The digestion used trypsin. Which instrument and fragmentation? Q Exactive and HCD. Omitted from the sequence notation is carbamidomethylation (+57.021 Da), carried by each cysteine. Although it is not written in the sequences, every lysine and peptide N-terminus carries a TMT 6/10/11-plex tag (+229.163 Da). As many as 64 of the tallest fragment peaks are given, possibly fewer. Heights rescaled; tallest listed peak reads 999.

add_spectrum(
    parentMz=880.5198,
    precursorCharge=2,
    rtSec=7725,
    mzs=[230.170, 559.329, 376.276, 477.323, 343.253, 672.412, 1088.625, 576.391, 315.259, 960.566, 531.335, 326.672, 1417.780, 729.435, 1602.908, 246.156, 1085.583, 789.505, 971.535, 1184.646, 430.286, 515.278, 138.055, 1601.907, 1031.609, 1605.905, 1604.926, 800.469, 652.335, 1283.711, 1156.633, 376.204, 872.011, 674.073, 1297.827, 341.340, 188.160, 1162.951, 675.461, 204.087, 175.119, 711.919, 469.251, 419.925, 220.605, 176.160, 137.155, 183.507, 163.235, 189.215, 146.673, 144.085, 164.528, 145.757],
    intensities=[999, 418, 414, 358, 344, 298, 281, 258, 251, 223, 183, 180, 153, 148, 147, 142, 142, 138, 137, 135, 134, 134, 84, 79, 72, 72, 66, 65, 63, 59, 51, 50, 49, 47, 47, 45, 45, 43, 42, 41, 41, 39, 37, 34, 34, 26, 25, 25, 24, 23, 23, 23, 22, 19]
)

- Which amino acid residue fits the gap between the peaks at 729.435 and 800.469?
  For a gap of 71.034, the match is alanine (A), with residue mass 71.037.

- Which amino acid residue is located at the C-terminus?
  Lysine, i.e. K.

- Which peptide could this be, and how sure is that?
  {"ISELGAGNGGVVTK": "99%"}

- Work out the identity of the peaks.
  {"230.170": "intact tag", "559.329": "b3+", "376.276": "y1+", "477.323": "y2+", "343.253": "b1+", "672.412": "b4+", "1088.625": "y10+", "576.391": "y3+", "315.259": "a1+", "960.566": "y8+", "531.335": "a3+", "1417.780": "y13+", "729.435": "b5+", "1085.583": "b10+", "789.505": "y6+", "971.535": "b8+", "1184.646": "b11+", "430.286": "b2+", "1031.609": "y9+", "800.469": "b6+", "1283.711": "b12+", "872.011": "precursor-NH3++", "675.461": "y4+"}

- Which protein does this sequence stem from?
  Dual specificity mitogen-activated protein kinase kinase 2 (MAP2K2, P36507), residues 75 to 88.